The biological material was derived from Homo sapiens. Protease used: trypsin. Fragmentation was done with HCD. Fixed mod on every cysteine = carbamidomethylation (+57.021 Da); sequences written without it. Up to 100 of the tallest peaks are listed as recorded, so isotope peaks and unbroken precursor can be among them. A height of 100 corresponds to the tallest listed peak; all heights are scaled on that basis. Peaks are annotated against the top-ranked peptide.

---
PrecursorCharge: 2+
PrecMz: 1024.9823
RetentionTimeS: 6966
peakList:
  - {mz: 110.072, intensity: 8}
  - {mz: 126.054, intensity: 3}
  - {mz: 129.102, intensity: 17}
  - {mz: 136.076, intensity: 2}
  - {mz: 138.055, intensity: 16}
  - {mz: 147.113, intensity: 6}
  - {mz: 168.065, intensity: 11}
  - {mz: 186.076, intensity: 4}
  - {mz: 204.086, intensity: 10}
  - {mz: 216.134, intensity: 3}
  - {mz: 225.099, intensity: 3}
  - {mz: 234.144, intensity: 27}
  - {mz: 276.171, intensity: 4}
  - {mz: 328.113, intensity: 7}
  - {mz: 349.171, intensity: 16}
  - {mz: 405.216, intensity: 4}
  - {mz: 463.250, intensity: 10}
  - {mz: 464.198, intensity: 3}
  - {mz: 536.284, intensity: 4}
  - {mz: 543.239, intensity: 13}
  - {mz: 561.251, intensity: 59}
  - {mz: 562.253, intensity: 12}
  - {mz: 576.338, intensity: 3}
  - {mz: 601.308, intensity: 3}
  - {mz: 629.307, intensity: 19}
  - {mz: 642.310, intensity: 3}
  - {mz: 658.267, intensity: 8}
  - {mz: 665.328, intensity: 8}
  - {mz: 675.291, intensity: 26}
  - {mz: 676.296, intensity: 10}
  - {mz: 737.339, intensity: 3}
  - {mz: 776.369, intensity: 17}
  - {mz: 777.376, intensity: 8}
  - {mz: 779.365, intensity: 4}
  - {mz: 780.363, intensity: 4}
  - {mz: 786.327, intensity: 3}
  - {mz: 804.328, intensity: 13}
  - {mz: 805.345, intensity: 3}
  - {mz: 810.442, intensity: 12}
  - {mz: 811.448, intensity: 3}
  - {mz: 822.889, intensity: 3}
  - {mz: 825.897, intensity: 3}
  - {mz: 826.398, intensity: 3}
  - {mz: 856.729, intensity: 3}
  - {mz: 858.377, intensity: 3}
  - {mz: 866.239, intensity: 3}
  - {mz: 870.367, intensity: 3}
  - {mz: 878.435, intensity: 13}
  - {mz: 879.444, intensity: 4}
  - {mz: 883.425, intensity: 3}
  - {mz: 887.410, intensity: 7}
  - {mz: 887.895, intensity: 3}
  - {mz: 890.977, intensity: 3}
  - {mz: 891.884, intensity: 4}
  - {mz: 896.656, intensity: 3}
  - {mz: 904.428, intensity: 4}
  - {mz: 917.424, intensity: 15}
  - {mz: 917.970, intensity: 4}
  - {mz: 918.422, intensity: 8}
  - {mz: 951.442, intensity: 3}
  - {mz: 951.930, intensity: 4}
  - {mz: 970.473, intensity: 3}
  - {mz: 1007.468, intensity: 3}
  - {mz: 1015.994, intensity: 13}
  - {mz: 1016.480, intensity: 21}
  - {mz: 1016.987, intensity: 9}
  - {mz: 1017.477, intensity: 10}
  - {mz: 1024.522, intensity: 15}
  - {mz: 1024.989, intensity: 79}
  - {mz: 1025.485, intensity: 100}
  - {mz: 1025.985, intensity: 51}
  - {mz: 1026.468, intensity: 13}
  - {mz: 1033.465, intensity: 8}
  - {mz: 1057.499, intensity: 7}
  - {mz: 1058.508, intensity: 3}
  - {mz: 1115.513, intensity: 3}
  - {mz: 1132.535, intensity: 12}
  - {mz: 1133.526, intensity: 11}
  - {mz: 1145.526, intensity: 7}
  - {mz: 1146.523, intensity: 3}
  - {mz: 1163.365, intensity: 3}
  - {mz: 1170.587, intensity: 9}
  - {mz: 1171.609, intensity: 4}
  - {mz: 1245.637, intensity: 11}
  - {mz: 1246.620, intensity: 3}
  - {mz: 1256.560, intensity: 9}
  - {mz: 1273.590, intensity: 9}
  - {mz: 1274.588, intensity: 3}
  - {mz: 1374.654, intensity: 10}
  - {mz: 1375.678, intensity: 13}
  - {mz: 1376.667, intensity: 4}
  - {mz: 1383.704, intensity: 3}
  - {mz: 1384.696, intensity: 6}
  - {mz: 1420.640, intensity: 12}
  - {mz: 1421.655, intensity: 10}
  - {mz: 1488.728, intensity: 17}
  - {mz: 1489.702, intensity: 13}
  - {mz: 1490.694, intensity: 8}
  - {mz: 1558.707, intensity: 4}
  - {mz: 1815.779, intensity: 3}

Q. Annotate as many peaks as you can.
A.
147.113 y(1) +K
234.144 y(2) +S
349.171 y(3) +D
464.198 y(4) +D
561.251 y(5) +P
675.291 y(6) +N
804.328 y(7) +E
917.424 y(8) +L
1016.480 y(9) +V
1145.526 y(10) +E
1273.590 y(11) +Q
1420.640 y(12) +F
779.365 y(13)^2+ +H
822.889 y(14)^2+ +S
887.410 y(15)^2+ +E
951.442 y(16)^2+ +K
276.171 b(2) +FK
405.216 b(3) +E
629.307 b(5) +SH
776.369 b(6) +F
904.428 b(7) +Q
1033.465 b(8) +E
1132.535 b(9) +V
1245.637 b(10) +L
1374.654 b(11) +E
1488.728 b(12) +N
951.930 b(16)^2+
129.102 y(1)-H2O
216.134 y(2)-H2O
543.239 y(5)-H2O
658.267 y(6)-NH3
786.327 y(7)-H2O
1256.560 y(11)-NH3
1115.513 b(9)-NH3
601.308 a(5)
1015.994 precursor-H2O^2+
225.099 SH internal
328.113 PDD internal
110.072 immonium H
562.253 y(5) M+1
676.296 y(6) M+1
777.376 b(6) M+1
918.422 y(8) M+1
1017.477 y(9) M+1
1146.523 y(10) M+1
1274.588 y(11) M+1
1421.655 y(12) M+1

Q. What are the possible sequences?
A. FKESHFQEVLENPDDSK
Probability correct: 99%

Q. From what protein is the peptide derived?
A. Coiled-coil domain-containing protein 136 (CCDC136, Q96JN2), residues 649 to 665.